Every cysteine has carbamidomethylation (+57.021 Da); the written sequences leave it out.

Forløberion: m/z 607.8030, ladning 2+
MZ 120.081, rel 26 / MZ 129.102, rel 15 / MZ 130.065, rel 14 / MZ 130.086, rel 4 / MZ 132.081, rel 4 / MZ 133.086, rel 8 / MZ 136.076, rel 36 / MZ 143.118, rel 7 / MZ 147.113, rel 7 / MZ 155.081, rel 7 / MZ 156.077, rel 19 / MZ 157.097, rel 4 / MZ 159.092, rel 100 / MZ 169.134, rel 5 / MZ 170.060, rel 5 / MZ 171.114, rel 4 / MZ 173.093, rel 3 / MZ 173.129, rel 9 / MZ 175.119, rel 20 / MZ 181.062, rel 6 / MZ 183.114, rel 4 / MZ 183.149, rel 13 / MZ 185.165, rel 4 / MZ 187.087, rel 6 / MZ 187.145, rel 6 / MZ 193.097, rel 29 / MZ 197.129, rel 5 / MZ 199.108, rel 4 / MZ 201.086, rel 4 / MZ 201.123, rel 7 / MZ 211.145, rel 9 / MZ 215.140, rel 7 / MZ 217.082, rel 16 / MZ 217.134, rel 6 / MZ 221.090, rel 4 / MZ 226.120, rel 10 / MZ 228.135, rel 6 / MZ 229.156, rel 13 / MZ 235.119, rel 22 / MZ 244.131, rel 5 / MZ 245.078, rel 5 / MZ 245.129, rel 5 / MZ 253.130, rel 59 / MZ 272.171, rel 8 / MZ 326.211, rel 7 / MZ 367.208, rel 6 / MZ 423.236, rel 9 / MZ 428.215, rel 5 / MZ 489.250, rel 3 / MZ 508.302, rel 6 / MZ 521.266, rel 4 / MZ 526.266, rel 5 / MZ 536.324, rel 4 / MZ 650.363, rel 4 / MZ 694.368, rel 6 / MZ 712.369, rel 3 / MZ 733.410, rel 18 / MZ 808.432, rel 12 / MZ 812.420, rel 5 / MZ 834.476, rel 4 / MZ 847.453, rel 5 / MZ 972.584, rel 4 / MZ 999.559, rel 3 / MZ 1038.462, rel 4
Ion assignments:
136.076,Y immonium
143.118,int. LG-CO
156.077,y1
159.092,W immonium
171.114,int. LG
183.149,int. LP-CO
193.097,a2
211.145,int. LP
221.090,b2
228.135,int. NL
235.119,y2-H2O
253.130,y2
367.208,y7-H2O 2+
423.236,y4
489.250,y9-NH3 2+
536.324,y5
650.363,y6
808.432,y8
Potential peptides:
  GYWGTNLGLPH (high)
Modified residues: none | Calculated mass: 1213.5880 Da | Bond coverage: 7 of 10 | Order not shown by the fragments: G1-Y2, G4-T5, G8-L9

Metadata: The biological source of the sample is Sporothrix sp. Extracellular vesicles were isolated from two sporotrichosis agents, Sporothrix brasiliensis and Sporothrix schenckii, grown on solid medium, and their protein cargo was characterised by label-free proteomics to find shared and species-specific components. Three biological replicates per species were run, mostly in technical duplicate. Digestion: trypsin. Measured on Orbitrap Exploris 480 (HCD).